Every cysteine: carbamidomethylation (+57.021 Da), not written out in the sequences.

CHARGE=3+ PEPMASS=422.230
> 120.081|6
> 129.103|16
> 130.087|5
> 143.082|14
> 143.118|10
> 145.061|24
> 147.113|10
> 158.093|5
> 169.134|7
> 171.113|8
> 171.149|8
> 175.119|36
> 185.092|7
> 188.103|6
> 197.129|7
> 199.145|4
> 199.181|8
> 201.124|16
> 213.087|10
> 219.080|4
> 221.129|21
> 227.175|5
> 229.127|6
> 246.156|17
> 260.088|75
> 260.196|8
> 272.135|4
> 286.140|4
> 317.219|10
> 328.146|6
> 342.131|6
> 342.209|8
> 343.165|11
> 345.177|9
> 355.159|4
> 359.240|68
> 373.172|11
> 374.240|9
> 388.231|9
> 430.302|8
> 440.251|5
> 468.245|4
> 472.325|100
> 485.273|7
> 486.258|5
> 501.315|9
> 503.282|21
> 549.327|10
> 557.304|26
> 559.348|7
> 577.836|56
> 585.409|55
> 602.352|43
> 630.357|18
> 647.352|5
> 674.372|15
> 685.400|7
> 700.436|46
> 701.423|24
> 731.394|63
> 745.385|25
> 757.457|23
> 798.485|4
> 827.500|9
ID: TFSMIKPEGVR
Probability: 0.90
Mods: none | Cleavages seen: 4 of 10 | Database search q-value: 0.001 | Neutral mass: 1263.668 Da | Order not fixed by the main ion series: T1-M4, P7-V10
Labelled peaks: {"175.119": "y1", "557.304": "y5", "685.400": "y6", "798.485": "y7", "158.093": "y1-NH3", "221.129": "a2", "120.081": "imm F"}
Probably mixed in: SGDLLLAR (2+), giving b2 145.061, y2 246.156, b3 260.088, y3 359.240, b4 373.172, y4 472.325, b5 486.258, y5 585.409, y6 700.436, y7 757.457

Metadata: The origin of the sample is Moorella thermoacetica ATCC 39073. Conditions of this sample: strain: ATCC 39073. The protease used was trypsin. Instrument and fragmentation method: Orbitrap Fusion Lumos, HCD.